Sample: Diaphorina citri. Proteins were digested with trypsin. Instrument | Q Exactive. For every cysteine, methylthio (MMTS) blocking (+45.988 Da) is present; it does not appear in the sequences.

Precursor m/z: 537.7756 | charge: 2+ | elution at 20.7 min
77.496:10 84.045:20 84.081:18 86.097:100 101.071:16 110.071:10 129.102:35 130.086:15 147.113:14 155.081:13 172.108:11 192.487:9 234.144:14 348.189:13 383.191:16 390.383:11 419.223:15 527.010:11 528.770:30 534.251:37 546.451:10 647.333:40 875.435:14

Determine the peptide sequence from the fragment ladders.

For precursor m/z 537.7756 and charge 2+: neutral mass 1073.537 Da.

y series, C-terminal end first, starting from the mass of water plus a proton (19.018):
y1 147.113: +128.095 = K
y2 234.144: +87.031 = S
y3 348.189: +114.045 = N
y4 419.223: +71.034 = A
y5 534.251: +115.028 = D
y6 647.333: +113.082 = L/I
y8 875.435: +228.102 = a gap consistent with D + L/I, or E + V, or M + P, or N + N
MH+ minus the last y ion: 199.11 = a gap consistent with A + Q

Sequence with mass gaps: {199.11}{228.102}LDANSK. Each L may be isoleucine.

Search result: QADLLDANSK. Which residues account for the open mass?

QA accounts for the 199.11 gap (calc. 199.096).
DL accounts for the 228.102 gap (calc. 228.111).
The peptide's calculated mass is 1073.535 Da.

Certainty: confident
Peak identities: 84.045: imm. Q-17, 84.081: imm. K-17, 86.097: imm. L/I, 101.071: a1, 129.102: y1-18, 130.086: y1-17, 147.113: y1, 172.108: a2, 234.144: y2, 348.189: y3, 419.223: y4, 528.770: precursor-18^2, 534.251: y5, 647.333: y6, 875.435: y8